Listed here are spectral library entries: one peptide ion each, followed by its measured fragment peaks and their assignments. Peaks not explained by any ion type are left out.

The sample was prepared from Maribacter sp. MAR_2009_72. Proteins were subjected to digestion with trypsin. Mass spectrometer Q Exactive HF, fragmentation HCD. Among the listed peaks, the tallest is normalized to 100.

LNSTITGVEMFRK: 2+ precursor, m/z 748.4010
(120.08,6) (imm. F)
(129.10,35) (y1-H2O)
(130.09,3) (y1-NH3)
(147.11,6) (y1)
(159.08,5) (internal-TG)
(171.08,3) (internal-ST-H2O)
(187.14,3) (internal-TI-CO)
(189.09,4) (internal-ST)
(197.13,3) (internal-TI-H2O)
(200.14,9) (a2)
(202.08,7) (internal-NS)
(211.11,10) (b2-NH3)
(215.14,4) (internal-TI)
(228.13,28) (b2)
(254.15,13) (internal-ITG-H2O)
(272.16,9) (internal-ITG)
(285.12,5) (internal-NST-H2O)
(297.15,8) (b3-H2O)
(303.13,3) (internal-NST)
(303.21,4) (y2)
(315.16,6) (b3)
(398.20,29) (b4-H2O)
(399.18,4) (b4-NH3)
(403.21,3) (internal-STIT)
(416.21,6) (b4)
(450.28,5) (y3)
(484.25,4) (y8++)
(511.28,3) (b5-H2O)
(540.79,4) (y9++)
(581.33,11) (y4)
(582.31,4) (y10-H2O++)
(591.31,6) (y10++)
(634.82,9) (y11++)
(691.85,4) (y12++)
(692.35,4) (y5-H2O)
(710.36,17) (y5)
(809.42,8) (y6)
(866.45,46) (y7)
(949.50,3) (y8-H2O)
(950.47,3) (y8-NH3)
(967.50,100) (y8)
(1080.59,30) (y9)
(1181.63,16) (y10)
(1268.66,26) (y11)
ID confidence: 0.99